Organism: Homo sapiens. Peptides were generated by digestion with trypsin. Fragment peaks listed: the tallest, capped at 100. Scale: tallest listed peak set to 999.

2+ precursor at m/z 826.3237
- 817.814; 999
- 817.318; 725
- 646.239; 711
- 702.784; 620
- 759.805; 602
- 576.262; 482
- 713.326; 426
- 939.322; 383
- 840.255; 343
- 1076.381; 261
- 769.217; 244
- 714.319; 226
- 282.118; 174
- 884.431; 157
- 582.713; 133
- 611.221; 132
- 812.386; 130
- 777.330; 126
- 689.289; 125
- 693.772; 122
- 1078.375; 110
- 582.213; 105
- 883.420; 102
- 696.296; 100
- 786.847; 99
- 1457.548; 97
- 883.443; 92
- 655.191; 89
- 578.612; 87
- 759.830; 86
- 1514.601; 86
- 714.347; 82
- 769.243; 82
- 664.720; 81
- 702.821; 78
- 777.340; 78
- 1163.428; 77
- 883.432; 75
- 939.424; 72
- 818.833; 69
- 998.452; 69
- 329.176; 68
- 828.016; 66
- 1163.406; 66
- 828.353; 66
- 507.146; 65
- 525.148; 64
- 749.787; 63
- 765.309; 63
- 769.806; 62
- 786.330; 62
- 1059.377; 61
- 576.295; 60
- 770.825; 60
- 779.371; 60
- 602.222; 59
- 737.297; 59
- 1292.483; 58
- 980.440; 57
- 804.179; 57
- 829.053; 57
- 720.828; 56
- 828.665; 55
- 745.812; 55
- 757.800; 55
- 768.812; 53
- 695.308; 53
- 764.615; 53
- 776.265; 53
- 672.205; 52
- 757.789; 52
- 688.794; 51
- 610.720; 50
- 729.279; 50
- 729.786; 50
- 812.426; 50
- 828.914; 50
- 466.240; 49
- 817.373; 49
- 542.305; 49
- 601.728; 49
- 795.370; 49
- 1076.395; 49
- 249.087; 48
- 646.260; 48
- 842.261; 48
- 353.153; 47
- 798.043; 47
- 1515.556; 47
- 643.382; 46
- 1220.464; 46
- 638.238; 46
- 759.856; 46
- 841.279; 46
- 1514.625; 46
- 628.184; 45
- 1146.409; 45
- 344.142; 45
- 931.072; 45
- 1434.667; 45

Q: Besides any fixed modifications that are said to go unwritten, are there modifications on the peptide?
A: Reportable modification: yes; phosphorylation on Y4.

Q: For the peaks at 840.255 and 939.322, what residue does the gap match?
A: Observed 99.067, residue mass 99.068, matched to valine (V).

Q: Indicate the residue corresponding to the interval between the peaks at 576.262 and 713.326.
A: The gap equals 137.064 and corresponds to histidine (H), which has a residue mass of 137.059.

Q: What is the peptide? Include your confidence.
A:
1. HGSY(+79.97)EDAVHSGALND (99%)

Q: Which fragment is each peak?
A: 576.262 y6 | 713.326 y7 +H | 812.386 y8 +V | 883.432 y9 +A | 998.452 y10 +D | 1457.548 y13 +SY(+79.97)E | 729.279 y13++ | 757.789 y14++ +G | 282.118 b3 +HGS | 525.148 b4 +Y(+79.97) | 769.217 b6 +ED | 840.255 b7 +A | 939.322 b8 +V | 1076.381 b9 +H | 1163.406 b10 +S | 582.213 b10++ | 610.720 b11++ +G | 646.239 b12++ +A | 702.784 b13++ +L | 759.805 b14++ +N | 344.142 y3-NH3 | 695.308 y7-H2O | 696.296 y7-NH3 | 795.370 y8-NH3 | 980.440 y10-H2O | 507.146 b4-H2O | 693.772 b13-H2O++ | 777.330 prec-H3PO4++ | 817.318 prec-H2O++ | 817.814 prec-NH3++ | 353.153 int HSGA | 582.713 b10++ isotope | 729.786 y13++ isotope

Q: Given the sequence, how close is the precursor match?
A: Calculation gives m/z 826.3228, hence an error of +1.0 ppm.

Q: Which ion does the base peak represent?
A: Identity of m/z 817.814: prec-NH3++ - the whole peptide after loss of ammonia.

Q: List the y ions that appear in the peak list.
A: y6, y7, y8, y9, y10, y13 and y14.

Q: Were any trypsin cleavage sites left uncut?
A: Zero.